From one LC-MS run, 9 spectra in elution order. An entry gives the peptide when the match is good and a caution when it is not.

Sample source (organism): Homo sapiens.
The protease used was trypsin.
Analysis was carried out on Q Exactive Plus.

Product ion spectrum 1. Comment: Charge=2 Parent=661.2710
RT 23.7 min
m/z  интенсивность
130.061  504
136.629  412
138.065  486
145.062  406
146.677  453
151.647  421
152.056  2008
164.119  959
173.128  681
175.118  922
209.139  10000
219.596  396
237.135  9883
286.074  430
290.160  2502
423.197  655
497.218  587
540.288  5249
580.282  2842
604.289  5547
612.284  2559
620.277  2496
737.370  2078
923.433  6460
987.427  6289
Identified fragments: {"209.139": "a2", "237.135": "b2", "987.427": "y10-H3PO4", "604.289": "y5", "540.288": "y5-CH4SO", "612.284": "parent-H3PO4²⁺", "290.160": "b3-H2O", "620.277": "b7-H3PO4", "175.118": "y1", "423.197": "b4"}
Proposed sequence: HVADAGS(ph)PGM(ox)QR
Confidence in the match: fairly confident
Calculated monoisotopic mass: 1320.5282 Da
Error: -0.6 ppm
Measured neutral mass: 1320.527 Da

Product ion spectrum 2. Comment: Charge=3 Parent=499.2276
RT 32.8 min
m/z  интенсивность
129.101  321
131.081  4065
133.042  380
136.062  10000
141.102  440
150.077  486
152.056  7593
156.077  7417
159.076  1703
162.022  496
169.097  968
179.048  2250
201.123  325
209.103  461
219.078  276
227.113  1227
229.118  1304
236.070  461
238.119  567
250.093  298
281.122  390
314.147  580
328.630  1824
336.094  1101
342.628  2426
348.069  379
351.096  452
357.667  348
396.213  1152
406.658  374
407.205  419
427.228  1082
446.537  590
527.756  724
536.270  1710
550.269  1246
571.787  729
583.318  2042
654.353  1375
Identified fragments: {"156.077": "y1", "131.081": "a2", "583.318": "y6", "536.270": "y11-H3PO4²⁺", "159.076": "b2", "654.353": "y7", "227.113": "y2", "396.213": "y8²⁺", "336.094": "int(PAS(ph))", "427.228": "y4", "571.787": "y12-H3PO4²⁺", "446.537": "y13³⁺", "314.147": "y3", "238.119": "b3-H2O", "209.103": "y2-H2O"}
Proposed sequence: SAPAS(ph)PNHAGVLSAH
Confidence in the match: confident
Calculated monoisotopic mass: 1494.6617 Da
Error: -0.5 ppm
Measured neutral mass: 1494.661 Da

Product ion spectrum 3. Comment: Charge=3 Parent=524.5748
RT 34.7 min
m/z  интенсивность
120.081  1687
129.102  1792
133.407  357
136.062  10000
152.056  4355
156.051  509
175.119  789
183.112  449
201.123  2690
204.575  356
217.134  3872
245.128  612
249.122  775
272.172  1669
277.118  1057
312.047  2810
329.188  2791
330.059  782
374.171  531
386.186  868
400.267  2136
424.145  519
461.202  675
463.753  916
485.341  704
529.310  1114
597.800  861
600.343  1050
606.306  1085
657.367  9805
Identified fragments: {"657.367": "y6", "217.134": "a2", "329.188": "y6²⁺", "201.123": "int(SI)", "400.267": "y3", "120.081": "immonium F", "272.172": "y2", "529.310": "y4", "277.118": "int(FE)", "600.343": "y5", "463.753": "y9-H3PO4²⁺", "175.119": "y1", "249.122": "int(FE-CO)", "461.202": "b4", "245.128": "b2", "374.171": "b3", "183.112": "int(SI-H2O)"}
Proposed sequence: PFESSS(ph)SIGAEKPR
Confidence in the match: tentative
Also possible: PFESSSS(ph)IGAEKPR [doubtful]; PFESS(ph)SSIGAEKPR [doubtful]; PFES(ph)SSSIGAEKPR [doubtful]
Measured neutral mass: 1570.703 Da

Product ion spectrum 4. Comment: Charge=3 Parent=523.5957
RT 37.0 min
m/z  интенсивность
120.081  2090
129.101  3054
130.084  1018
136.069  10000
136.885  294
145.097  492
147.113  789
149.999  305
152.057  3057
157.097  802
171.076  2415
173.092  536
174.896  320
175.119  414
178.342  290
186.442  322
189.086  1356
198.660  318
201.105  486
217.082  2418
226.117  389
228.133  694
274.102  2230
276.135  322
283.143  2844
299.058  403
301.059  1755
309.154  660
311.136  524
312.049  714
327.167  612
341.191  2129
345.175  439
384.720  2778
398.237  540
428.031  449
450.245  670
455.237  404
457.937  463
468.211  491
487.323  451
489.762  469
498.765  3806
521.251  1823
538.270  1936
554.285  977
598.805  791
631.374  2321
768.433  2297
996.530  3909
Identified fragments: {"996.530": "y10", "498.765": "y10²⁺", "129.101": "y1-H2O", "384.720": "y8²⁺", "217.082": "b2", "631.374": "y7", "768.433": "y8", "274.102": "b3", "189.086": "a2", "130.084": "y1-NH3", "554.285": "y11-H2O²⁺", "598.805": "y12²⁺", "147.113": "y1", "228.133": "int(GVA)", "450.245": "y9²⁺", "489.762": "y10-H2O²⁺", "487.323": "y5"}
Proposed sequence: TDGVAEPMHGSLAGVK
Confidence in the match: confident
Calculated monoisotopic mass: 1567.7664 Da
Error: -0.7 ppm
Measured neutral mass: 1567.765 Da

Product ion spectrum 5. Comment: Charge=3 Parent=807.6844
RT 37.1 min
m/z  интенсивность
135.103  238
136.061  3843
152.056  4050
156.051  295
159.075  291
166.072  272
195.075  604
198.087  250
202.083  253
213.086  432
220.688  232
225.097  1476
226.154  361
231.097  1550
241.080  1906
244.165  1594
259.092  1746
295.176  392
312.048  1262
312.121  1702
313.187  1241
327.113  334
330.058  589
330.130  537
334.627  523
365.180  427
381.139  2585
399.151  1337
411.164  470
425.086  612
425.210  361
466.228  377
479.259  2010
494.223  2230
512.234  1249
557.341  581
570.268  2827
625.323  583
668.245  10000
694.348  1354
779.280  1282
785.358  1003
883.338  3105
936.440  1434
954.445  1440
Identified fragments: {"668.245": "y5", "883.338": "y7", "570.268": "y5-H3PO4", "241.080": "b2-H2O", "259.092": "b2", "312.121": "b3-H2O", "244.165": "y2", "231.097": "a2", "225.097": "int(SH)", "954.445": "b9", "936.440": "b9-H2O", "399.151": "b4-H2O", "779.280": "y6-NH3", "512.234": "b5-H2O", "313.187": "y3-H3PO4", "785.358": "y7-H3PO4", "425.086": "int(PC(cam)S(ph))", "625.323": "b6-H2O", "330.130": "b3", "334.627": "y5²⁺", "411.164": "y3", "226.154": "y2-H2O", "425.210": "b8-H2O²⁺", "159.075": "int(AS)", "202.083": "int(SN)"}
Proposed sequence: EEASLLSHSPGTSNQSQPC(cam)S(ph)PK
Confidence in the match: fairly confident
Calculated monoisotopic mass: 2420.0315 Da
Error: -0.1 ppm
Measured neutral mass: 2420.031 Da

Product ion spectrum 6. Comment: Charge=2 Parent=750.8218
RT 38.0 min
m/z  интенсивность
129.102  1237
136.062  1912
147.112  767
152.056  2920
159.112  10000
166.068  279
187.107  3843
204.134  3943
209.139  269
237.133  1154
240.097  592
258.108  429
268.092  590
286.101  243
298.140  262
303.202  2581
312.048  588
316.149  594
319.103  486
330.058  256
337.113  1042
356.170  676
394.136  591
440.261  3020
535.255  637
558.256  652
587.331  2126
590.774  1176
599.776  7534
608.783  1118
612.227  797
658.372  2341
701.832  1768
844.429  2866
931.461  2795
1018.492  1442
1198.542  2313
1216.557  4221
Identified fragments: {"159.112": "a2", "1216.557": "y12-H3PO4", "204.134": "y2", "187.107": "b2", "440.261": "y4", "844.429": "y8", "931.461": "y9", "303.202": "y3", "658.372": "y6", "587.331": "y5", "701.832": "parent-H3PO4²⁺", "1018.492": "y10", "129.102": "y1-H2O", "237.133": "int(HV)", "608.783": "y12-H3PO4²⁺", "147.112": "y1", "356.170": "int(AFH)", "316.149": "b3", "240.097": "int(GEA-H2O)", "258.108": "int(GEA)", "209.139": "int(HV-CO)", "298.140": "b3-H2O"}
Proposed sequence: SVES(ph)SSGEAFHVGK
Confidence in the match: confident
Calculated monoisotopic mass: 1499.6294 Da
Error: -0.2 ppm
Measured neutral mass: 1499.629 Da

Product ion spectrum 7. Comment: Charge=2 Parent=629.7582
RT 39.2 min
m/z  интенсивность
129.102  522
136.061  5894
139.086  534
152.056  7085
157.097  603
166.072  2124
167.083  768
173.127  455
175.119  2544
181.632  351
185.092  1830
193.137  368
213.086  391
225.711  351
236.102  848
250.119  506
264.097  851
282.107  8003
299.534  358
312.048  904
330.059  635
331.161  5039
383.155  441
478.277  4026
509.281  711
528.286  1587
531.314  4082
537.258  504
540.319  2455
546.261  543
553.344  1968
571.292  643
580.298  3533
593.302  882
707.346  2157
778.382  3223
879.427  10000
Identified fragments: {"879.427": "y8", "282.107": "b3-H3PO4", "478.277": "y4", "778.382": "y7", "175.119": "y1", "707.346": "y6", "185.092": "int(PD-CO)", "593.302": "y5", "167.083": "b2-H3PO4", "546.261": "y10²⁺", "537.258": "y10-H2O²⁺", "383.155": "b4-H3PO4", "213.086": "int(PD)"}
Proposed sequence: S(ph)PDTANDGFVR
Confidence in the match: confident
Calculated monoisotopic mass: 1257.5027 Da
Error: -0.7 ppm
Measured neutral mass: 1257.502 Da

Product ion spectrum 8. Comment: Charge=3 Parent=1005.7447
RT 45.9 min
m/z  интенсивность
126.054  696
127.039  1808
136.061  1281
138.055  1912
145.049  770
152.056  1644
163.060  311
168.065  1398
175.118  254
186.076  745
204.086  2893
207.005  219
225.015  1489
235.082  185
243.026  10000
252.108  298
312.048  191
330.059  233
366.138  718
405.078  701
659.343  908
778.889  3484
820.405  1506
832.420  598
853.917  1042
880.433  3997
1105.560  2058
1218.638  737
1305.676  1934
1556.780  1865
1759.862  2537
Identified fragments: {"1105.560": "y9", "820.405": "y7", "1218.638": "y10", "175.118": "y1"}
Proposed sequence: Q(deam)HDY(ph)SDYEDSSLEFLERC(cam)SSPLTR
Confidence in the match: doubtful
Also possible: QHDYS(ph)DYEDSSLEFLERC(cam)SSPLTR at M+1 [doubtful]; QHDY(ph)SDYEDSSLEFLERC(cam)SSPLTR at M+1 [doubtful]; QHDYSDY(ph)EDSSLEFLERC(cam)SSPLTR at M+1 [doubtful]
Measured neutral mass: 3014.212 Da

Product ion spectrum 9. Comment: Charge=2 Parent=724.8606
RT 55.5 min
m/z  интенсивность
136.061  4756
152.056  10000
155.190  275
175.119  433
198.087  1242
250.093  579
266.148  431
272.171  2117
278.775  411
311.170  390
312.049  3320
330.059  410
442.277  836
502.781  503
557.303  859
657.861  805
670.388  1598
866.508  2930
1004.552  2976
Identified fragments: {"866.508": "y8", "272.171": "y2", "670.388": "y6", "198.087": "b2-H2O", "557.303": "y5", "442.277": "y4", "175.119": "y1", "311.170": "b3-H2O"}
Proposed sequence: QSISS(ph)PVLDAVPR
Confidence in the match: leaning
Also possible: QSIS(ph)SPVLDAVPR [doubtful]; QS(ph)ISSPVLDAVPR [doubtful]
Measured neutral mass: 1447.707 Da